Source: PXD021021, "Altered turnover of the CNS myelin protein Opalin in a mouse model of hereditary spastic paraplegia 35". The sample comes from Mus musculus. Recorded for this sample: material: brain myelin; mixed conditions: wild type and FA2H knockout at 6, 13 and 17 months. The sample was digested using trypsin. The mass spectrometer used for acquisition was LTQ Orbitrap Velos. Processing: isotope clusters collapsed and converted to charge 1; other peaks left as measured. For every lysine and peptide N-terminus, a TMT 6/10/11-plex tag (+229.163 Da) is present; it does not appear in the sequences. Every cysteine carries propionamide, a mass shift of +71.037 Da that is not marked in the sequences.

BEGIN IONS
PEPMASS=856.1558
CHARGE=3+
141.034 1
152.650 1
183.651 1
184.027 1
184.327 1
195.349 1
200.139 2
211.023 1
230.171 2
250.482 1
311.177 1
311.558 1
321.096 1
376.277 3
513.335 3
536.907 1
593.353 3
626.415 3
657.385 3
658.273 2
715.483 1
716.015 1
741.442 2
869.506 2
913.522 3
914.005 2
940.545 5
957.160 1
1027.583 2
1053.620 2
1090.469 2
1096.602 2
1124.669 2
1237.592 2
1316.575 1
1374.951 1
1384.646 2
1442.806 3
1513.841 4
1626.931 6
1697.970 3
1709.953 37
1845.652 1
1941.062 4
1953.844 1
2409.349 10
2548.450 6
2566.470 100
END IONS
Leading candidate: DNKQQLQEALAQDLHK (confidence 0.99)
Modifications: only the fixed ones
Chemical formula: C103[13C]12H191N28[15N]3O34
Calculated monoisotopic mass: 2565.4483 Da
Error: -1.1 ppm
Bond coverage: 10 of 15
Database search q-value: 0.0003
From protein: Aldehyde dehydrogenase family 3 member B1 (Aldh3b1, Q80VQ0)
Residues: 39-54
Species: Mus musculus
Precursor neutral mass: 2565.446 Da
Residues whose order the peaks leave open: D1-L6
Fragment matches: y1 376.277, y2 513.335, y3 626.415, y4 741.442, y5 869.506, y6 940.545, y7 1053.620, y8 1124.669, b6²⁺ 593.353, b7²⁺ 657.385, b8 1442.806, b9 1513.841, b10 1626.931, b11 1697.970, b12²⁺ 913.522, b13 1941.062, b14²⁺ 1027.583, precursor 2566.470, intact tag 230.171